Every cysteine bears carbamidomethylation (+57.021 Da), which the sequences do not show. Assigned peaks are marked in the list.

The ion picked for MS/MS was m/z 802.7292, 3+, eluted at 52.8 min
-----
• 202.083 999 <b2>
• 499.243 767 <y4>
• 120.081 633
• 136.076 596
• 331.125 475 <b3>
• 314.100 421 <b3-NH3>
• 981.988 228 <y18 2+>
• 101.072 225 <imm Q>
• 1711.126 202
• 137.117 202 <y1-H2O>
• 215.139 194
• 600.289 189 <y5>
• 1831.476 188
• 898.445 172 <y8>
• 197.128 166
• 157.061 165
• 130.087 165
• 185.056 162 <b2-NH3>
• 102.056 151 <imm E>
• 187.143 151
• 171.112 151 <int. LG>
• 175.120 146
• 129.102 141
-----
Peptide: SNELGDVGVHCVLQGLQTPSCK(+8.01)
Match confidence: probable
Mods: a heavy SILAC label on K22; Theoretical neutral mass: 2405.1559 Da; Error: +4.1 ppm; Share of listed intensity explained: 60%

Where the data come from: The sample: organism: Homo sapiens; hepatitis C virus; strain: Huh7.5; material: cell lysate streptavidin pull-down; extract: biotinylated proteins, streptavidin enrichment, in-gel trypsin digest. Proteolysis was carried out with trypsin. Instrument used: Q Exactive. Fragmentation used: HCD.